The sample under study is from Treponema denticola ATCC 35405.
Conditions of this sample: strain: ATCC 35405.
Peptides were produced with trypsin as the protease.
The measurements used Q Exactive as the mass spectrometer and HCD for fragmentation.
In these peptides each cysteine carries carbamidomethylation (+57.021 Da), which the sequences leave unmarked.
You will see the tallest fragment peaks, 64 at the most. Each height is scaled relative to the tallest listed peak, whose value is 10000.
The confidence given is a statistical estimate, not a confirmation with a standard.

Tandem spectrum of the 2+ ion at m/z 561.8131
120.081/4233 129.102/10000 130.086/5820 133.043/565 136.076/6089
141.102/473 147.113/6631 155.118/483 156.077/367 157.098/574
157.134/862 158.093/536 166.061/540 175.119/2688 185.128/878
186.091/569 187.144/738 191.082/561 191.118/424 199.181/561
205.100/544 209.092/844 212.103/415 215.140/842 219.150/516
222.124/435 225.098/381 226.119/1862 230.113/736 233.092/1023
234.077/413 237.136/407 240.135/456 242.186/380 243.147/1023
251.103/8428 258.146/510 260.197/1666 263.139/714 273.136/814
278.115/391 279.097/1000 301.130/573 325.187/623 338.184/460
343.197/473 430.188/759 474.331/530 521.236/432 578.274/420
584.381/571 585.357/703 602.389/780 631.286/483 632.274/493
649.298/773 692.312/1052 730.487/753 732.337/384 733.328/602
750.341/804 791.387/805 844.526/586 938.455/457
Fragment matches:
ion	m/z
y1-H2O+	129.102
y1-NH3+	130.086
imm Y	136.076
y1+	147.113
internal TL-CO	187.144
internal QT-H2O	212.103
internal TL	215.140
internal QT	230.113
y2-H2O+	242.186
internal NK	243.147
a2+	251.103
y2+	260.197
internal YN	278.115
b2+	279.097
internal QTL-H2O	325.187
internal QTL	343.197
y4+	474.331
b4+	521.236
y5-H2O+	584.381
y5-NH3+	585.357
y5+	602.389
b5-H2O+	631.286
b5-NH3+	632.274
b5+	649.298
y6+	730.487
b6-H2O+	732.337
b6+	750.341
y7+	844.526
Ranked matches:
1. DYNKQTLIK: firm, 99%
Share of listed intensity explained: 65%; Backbone bonds with an ion: 7 of 8; Protein's organism: Treponema denticola; Neutral mass: 1121.612 Da; Stretches of unproven order: D1-Y2